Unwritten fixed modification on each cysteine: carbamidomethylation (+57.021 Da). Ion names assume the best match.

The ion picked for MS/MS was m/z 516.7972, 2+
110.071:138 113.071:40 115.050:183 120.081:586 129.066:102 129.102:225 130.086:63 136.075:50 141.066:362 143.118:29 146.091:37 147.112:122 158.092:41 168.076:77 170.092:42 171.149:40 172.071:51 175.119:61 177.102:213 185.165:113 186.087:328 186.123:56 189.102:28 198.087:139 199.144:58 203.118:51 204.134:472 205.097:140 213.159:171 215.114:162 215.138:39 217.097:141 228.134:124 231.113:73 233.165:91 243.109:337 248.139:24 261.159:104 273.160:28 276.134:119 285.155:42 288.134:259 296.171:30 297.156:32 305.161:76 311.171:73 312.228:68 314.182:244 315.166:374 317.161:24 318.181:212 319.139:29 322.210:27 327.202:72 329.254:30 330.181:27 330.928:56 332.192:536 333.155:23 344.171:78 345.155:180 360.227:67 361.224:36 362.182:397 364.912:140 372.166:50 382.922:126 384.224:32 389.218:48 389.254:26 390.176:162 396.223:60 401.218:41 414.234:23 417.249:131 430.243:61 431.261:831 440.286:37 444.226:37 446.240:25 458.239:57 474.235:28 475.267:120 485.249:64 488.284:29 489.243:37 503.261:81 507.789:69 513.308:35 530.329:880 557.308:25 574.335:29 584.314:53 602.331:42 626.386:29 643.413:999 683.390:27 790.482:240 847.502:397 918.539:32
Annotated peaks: 147.112 (y1); 204.134 (y2); 332.192 (y3); 431.261 (y4); 530.329 (y5); 643.413 (y6); 322.210 (y6++); 790.482 (y7); 847.502 (y8); 918.539 (y9); 488.284 (y10++); 115.050 (b2); 186.087 (b3); 243.109 (b4); 390.176 (b5); 503.261 (b6); 602.331 (b7); 129.102 (y1-H2O); 130.086 (y1-NH3); 186.123 (y2-H2O); 314.182 (y3-H2O); 315.166 (y3-NH3); 414.234 (y4-NH3); 626.386 (y6-NH3); 168.076 (b3-H2O); 372.166 (b5-H2O); 485.249 (b6-H2O); 584.314 (b7-H2O); 683.390 (b8-H2O); 158.092 (a3); 215.114 (a4); 362.182 (a5); 475.267 (a6); 574.335 (a7); 507.789 (p-H2O++); 129.066 (internal-GA); 171.149 (internal-VV-CO); 177.102 (internal-GF-CO); 185.165 (internal-LV-CO); 199.144 (internal-VV); 205.097 (internal-GF); 213.159 (internal-LV); 228.134 (internal-VQ); 233.165 (internal-FL-CO); 261.159 (internal-FL); 276.134 (internal-AGF); 285.155 (internal-VQG); 312.228 (internal-LVV); 318.181 (internal-GFL); 327.202 (internal-VVQ); 333.155 (internal-GAGF); 360.227 (internal-FLV); 384.224 (internal-VVQG); 389.218 (internal-AGFL); 417.249 (internal-GFLV); 440.286 (internal-LVVQ); 120.081 (immonium F)
Putative peptide: GGAGFLVVQGK, probability 50%; GGAGFIVVQGK, probability 50%
These differ only by I and L, which have the same mass.
Precursor neutral mass: 1031.580 Da

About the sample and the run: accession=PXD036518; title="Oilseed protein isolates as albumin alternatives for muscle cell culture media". Conditions of this sample: organism: Brassica napus; material: rapeseed protein isolate; extract: alkaline extraction, acid precipitation, soluble at pH 7.2, ultrafiltration 3 kDa. Protein cleavage by trypsin. Run on Orbitrap Exploris 480, fragmented with HCD.